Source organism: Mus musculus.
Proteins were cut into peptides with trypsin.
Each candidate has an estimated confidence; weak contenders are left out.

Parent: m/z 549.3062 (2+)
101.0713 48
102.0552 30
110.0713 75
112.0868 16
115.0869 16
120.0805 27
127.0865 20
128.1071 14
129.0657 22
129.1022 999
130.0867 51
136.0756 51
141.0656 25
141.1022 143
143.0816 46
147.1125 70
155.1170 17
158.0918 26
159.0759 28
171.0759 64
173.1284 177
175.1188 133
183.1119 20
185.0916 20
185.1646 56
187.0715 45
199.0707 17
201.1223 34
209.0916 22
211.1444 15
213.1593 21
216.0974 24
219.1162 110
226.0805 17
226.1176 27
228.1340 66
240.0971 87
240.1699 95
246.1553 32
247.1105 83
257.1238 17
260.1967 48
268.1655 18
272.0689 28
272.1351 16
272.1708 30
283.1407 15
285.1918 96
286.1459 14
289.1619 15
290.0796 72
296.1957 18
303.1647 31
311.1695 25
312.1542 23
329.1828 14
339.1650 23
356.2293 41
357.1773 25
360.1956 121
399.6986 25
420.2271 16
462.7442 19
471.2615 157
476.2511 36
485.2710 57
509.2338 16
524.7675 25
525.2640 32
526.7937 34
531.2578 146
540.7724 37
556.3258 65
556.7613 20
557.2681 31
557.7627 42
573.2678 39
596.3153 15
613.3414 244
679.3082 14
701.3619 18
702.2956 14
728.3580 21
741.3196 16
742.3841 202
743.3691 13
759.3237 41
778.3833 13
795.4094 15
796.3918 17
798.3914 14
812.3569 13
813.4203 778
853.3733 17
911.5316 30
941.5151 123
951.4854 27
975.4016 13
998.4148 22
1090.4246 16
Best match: [Carbamidomethyl]-VKAEGPGLNR (confidence 85%)
Mods: carbamidomethylation on the N-terminus
Calculated mass: 1096.5989 Da
Explained intensity: 53%
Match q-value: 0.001
Protein's organism: Mus musculus
Residues the ladder does not order: G5-L8
Peak annotations: 102.0552 is E immonium, 112.0868 is R-NH3 immonium, 129.1022 is a1, 158.0918 is y1-NH3, 159.0759 is int EG-CO, 175.1188 is y1, 187.0715 is int EG, 228.1340 is int LN, 268.1655 is b2-NH3, 272.1351 is y2-NH3, 285.1918 is b2, 289.1619 is y2, 311.1695 is b6-H2O 2+, 329.1828 is int KAE, 356.2293 is b3, 462.7442 is y9-NH3 2+, 471.2615 is y9 2+, 485.2710 is b4, 525.2640 is b5-NH3, 596.3153 is y6-NH3, 613.3414 is y6, 742.3841 is y7, 795.4094 is y8-H2O, 796.3918 is y8-NH3, 813.4203 is y8, 941.5151 is y9